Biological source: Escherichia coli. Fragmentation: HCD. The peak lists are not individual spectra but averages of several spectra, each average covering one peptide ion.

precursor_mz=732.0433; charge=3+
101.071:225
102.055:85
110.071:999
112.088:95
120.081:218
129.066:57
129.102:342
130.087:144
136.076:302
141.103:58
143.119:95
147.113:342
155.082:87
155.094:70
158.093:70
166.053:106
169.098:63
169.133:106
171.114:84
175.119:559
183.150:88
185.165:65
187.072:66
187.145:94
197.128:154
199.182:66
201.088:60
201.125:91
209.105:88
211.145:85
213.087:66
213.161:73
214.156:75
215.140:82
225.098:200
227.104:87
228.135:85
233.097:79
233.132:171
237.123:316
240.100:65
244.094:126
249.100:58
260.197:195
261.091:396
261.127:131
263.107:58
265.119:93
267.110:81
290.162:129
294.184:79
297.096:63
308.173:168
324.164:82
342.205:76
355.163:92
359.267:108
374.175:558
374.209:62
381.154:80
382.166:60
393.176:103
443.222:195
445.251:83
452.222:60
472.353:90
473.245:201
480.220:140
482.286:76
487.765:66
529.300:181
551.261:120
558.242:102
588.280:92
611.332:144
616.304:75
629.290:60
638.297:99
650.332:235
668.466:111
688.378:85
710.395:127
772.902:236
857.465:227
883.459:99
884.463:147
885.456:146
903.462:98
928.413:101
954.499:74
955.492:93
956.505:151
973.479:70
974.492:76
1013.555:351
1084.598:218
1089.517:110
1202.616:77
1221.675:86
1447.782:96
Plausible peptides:
1) GIHQDVPPEHAGVFVEAVHR, 99%
Mods: none; Theoretical neutral mass: 2193.1079 Da; Explained intensity: 38%; Cleavages seen: 12 of 19; Source protein: Uroporphyrinogen decarboxylase (hemE, P29680); Residues: 328-347; Residues the ladder does not order: G1-I2, Q4-D5, P7-E9, G12-V13, A17-H19
Identified fragments:
m/z 175.119: y(1) +R
m/z 482.286: y(4) +AVH
m/z 611.332: y(5) +E
m/z 710.395: y(6) +V
m/z 857.465: y(7) +F
m/z 1013.555: y(9) +GV
m/z 1084.598: y(10) +A
m/z 1221.675: y(11) +H
m/z 772.902: y(14)²⁺ +PPE
m/z 171.114: b(2) +GI
m/z 308.173: b(3) +H
m/z 551.261: b(5) +QD
m/z 650.332: b(6) +V
m/z 973.479: b(9) +PPE
m/z 158.093: y(1)-NH3
m/z 233.132: y(4)-NH3²⁺
m/z 290.162: b(3)-H2O
m/z 143.119: a(2)
m/z 228.135: int AGV
m/z 294.184: int VPP
m/z 381.154: int HQD
m/z 480.220: int HQDV
m/z 101.071: immonium Q
m/z 102.055: immonium E
m/z 110.071: immonium H
m/z 112.088: immonium R-NH3
m/z 120.081: immonium F
m/z 974.492: b(9) isotope